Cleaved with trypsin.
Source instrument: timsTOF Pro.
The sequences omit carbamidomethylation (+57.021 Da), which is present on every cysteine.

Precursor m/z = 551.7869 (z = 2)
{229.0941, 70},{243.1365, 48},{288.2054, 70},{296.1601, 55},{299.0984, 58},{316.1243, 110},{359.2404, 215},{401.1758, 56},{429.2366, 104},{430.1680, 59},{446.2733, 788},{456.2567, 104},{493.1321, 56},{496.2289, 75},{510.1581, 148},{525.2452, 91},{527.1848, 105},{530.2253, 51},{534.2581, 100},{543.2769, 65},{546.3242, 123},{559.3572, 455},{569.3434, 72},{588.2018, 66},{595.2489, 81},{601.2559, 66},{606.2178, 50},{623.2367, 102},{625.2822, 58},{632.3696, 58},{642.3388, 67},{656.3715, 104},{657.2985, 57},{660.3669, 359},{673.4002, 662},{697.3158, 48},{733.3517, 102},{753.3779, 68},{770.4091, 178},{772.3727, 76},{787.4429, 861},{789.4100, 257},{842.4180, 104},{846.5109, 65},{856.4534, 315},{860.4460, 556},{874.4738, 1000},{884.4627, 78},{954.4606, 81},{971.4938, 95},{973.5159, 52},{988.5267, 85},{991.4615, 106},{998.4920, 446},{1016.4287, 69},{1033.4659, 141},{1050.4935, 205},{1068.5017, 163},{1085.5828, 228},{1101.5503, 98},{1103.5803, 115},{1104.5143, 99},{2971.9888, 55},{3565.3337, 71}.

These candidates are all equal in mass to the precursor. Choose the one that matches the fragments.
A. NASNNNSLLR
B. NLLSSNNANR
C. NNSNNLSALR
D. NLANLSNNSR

C; NNSNNLSALR.

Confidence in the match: very strong, 99%
Ions assigned: y(2) 288.2054 | y(3) 359.2404 | y(4) 446.2733 | y(5) 559.3572 | y(6) 673.4002 | y(7) 787.4429 | y(8) 874.4738 | y(9) 988.5267 | b(2) 229.0941 | b(3) 316.1243 | b(4) 430.1680 | b(6) 657.2985 | y(6)-NH3 656.3715 | y(7)-NH3 770.4091 | y(8)-H2O 856.4534 | y(9)-NH3 971.4938 | b(3)-NH3 299.0984 | b(5)-NH3 527.1848 | prec-NH3(2+) 543.2769